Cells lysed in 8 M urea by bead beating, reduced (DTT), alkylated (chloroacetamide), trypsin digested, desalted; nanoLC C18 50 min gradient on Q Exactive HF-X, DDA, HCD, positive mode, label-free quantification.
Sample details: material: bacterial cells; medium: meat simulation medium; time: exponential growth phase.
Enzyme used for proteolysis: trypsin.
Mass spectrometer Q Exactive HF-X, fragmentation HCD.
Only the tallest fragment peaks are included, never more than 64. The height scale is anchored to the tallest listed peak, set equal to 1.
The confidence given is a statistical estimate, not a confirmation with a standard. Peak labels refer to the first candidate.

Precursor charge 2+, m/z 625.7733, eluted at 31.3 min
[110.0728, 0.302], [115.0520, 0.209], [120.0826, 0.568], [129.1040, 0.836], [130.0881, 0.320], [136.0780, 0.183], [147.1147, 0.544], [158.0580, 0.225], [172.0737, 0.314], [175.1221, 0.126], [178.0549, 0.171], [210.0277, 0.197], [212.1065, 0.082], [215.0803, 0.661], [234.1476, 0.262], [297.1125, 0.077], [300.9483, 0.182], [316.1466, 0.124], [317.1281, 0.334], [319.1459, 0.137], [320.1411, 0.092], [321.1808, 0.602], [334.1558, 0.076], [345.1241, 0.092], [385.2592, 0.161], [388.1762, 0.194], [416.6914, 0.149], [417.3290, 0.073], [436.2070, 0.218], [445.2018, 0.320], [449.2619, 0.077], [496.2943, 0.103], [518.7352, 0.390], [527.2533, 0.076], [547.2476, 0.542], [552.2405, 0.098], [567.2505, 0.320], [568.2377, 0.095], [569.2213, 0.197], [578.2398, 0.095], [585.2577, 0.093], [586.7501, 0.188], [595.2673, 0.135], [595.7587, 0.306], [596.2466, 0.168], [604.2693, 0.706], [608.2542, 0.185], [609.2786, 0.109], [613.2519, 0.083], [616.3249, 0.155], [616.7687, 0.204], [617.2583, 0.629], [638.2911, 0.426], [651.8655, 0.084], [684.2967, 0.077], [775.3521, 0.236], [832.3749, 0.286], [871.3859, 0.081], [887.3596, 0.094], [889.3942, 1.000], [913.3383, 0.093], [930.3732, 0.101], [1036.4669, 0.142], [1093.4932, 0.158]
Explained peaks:
m/z 147.1147: y1 +K
m/z 234.1476: y2 +S
m/z 321.1808: y3 +S
m/z 436.2070: y4 +D
m/z 567.2505: y5 +M
m/z 638.2911: y6 +A
m/z 775.3521: y7 +H
m/z 388.1762: y7^2
m/z 832.3749: y8 +G
m/z 416.6914: y8^2
m/z 889.3942: y9 +G
m/z 445.2018: y9^2
m/z 1036.4669: y10 +F
m/z 518.7352: y10^2
m/z 1093.4932: y11 +G
m/z 547.2476: y11^2
m/z 158.0580: b1 +[Carbamyl]-N
m/z 215.0803: b2 +G
m/z 613.2519: b6
m/z 684.2967: b7 +A
m/z 930.3732: b9 +MD
m/z 129.1040: y1-H2O
m/z 130.0881: y1-NH3
m/z 871.3859: y9-H2O
m/z 345.1241: b3-NH3
m/z 913.3383: b9-NH3
m/z 334.1558: a3
m/z 585.2577: a6
m/z 616.7687: precursor-H2O^2
m/z 617.2583: precursor-NH3^2
m/z 115.0520: internal-GG
m/z 319.1459: internal-GFGG
m/z 110.0728: immonium H
m/z 120.0826: immonium F
Peptide call: [Carbamyl]-NGFGGHAMDSSK [fairly confident]
Modified residues: carbamylation on the N-terminus; Molecular formula: C50H75N17O19S; Theoretical neutral mass: 1249.5146 Da; Error: +14.0 ppm; Share of listed intensity explained: 68%; Bond coverage: 11 of 11; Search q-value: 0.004; Protein: Decarboxylating 6-phosphogluconate dehydrogenase (gnd, A0AB35G114); Location: 291-302; Species: Leuconostoc gelidum